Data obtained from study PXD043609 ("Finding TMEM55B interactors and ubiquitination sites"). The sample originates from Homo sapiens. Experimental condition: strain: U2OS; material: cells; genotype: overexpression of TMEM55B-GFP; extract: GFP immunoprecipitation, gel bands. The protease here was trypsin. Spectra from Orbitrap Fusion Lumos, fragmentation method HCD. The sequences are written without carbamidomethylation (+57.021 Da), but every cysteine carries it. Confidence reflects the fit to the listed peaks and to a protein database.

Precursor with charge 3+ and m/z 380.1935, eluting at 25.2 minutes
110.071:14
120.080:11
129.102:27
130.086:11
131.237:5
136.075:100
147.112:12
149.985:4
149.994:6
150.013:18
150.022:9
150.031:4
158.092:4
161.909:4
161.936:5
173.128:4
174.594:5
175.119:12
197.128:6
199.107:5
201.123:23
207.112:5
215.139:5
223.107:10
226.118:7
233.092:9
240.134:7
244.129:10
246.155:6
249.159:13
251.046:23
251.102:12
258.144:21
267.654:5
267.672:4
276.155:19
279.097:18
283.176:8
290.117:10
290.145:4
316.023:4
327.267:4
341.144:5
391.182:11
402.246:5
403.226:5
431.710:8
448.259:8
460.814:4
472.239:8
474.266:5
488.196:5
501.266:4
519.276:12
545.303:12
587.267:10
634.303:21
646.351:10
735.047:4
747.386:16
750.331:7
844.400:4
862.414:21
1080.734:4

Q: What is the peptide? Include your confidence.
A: LYDLDKDEK
Confidence: confident, 99%

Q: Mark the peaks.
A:
| m/z | ion |
|---|---|
| 136.08 | imm. Y |
| 129.10 | y1-H2O |
| 258.14 | y2-H2O |
| 862.41 | y7 |
| 634.30 | y5 |
| 276.16 | y2 |
| 747.39 | y6 |
| 249.16 | a2 |
| 519.28 | y4 |
| 147.11 | y1 |
| 391.18 | y3 |
| 130.09 | y1-NH3 |
| 472.24 | internal-DLDK |
| 431.71 | y7++ |
| 488.20 | internal-DKDE |
| 844.40 | y7-H2O |
| 501.27 | y4-H2O |

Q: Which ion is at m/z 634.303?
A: m/z 634.303: y5, the last 5 residues (DKDEK), charge 1+.

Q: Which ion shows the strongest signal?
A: m/z 136.075, ion imm. Y, the immonium ion of tyrosine.

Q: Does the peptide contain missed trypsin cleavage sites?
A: Cleavage did not occur after K6; the total is 1.